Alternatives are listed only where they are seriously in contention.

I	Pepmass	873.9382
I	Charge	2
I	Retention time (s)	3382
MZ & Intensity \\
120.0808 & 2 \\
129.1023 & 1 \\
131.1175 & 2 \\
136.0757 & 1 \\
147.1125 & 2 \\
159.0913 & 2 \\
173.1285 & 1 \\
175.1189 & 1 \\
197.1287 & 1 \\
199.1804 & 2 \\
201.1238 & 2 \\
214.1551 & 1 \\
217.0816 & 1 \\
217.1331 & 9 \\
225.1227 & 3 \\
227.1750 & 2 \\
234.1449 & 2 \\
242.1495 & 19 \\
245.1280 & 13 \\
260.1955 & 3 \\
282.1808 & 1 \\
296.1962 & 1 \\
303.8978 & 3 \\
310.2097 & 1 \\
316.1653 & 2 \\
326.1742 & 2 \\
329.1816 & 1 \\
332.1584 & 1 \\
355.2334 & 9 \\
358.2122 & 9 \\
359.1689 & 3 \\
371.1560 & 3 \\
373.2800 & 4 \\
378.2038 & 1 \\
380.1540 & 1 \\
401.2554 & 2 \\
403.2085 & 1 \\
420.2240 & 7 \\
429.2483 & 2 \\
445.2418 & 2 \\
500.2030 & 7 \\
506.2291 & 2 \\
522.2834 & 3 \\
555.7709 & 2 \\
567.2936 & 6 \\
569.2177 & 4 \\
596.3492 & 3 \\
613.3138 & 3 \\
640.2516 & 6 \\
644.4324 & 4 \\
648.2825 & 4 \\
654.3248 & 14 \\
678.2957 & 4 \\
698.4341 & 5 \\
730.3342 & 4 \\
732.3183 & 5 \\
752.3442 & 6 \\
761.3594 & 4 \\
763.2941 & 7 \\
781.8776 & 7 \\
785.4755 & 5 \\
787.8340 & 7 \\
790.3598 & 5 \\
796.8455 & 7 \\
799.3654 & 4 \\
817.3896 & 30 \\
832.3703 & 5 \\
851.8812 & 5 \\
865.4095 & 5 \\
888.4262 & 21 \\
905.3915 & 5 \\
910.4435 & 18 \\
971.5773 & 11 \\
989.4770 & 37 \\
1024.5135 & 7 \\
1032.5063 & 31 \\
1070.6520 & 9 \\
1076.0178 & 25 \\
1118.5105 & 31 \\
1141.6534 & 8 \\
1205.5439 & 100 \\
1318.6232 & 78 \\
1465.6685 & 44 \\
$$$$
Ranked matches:
  LAPFLSETAYSFWSK 0.99
PTMs: none | Elemental formula: C85H119N17O23 | Theoretical neutral mass: 1745.8665 Da | Precursor error: -2.6 ppm | Cleavages seen: 13 of 14 | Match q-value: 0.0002 | Protein match: Betaine lipid synthase (PPAR00522_LOCUS6314, A0A7S0URH5) | Location: 389-403 | Precursor neutral mass: 1745.862 Da
Marked peaks: 147.1125 = y1; 234.1449 = y2; 420.2240 = y3; 567.2936 = y4; 654.3248 = y5; 817.3896 = y6; 888.4262 = y7; 989.4770 = y8; 1118.5105 = y9; 1205.5439 = y10; 1318.6232 = y11; 781.8776 = y13^2+; 282.1808 = b3; 429.2483 = b4; 129.1023 = y1-H2O; 799.3654 = y6-H2O; 401.2554 = a4; 173.1285 = internal LS-CO; 201.1238 = internal LS; 217.0816 = internal SE; 217.1331 = internal PF-CO; 245.1280 = internal PF; 316.1653 = internal APF; 358.2122 = internal PFL; 445.2418 = internal PFLS; 120.0808 = imm F; 136.0757 = imm Y; 159.0913 = imm W

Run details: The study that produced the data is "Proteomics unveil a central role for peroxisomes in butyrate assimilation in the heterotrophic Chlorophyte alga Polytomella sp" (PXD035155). Species sampled: Polytomella sp. SAG 198.80. Experimental condition: strain: SAG 198.80; material: cells; medium: HAP medium with acetate (1 gC/L); time: exponential growth phase. The proteins were cleaved with trypsin. The experiment used Q Exactive HF as its mass spectrometer.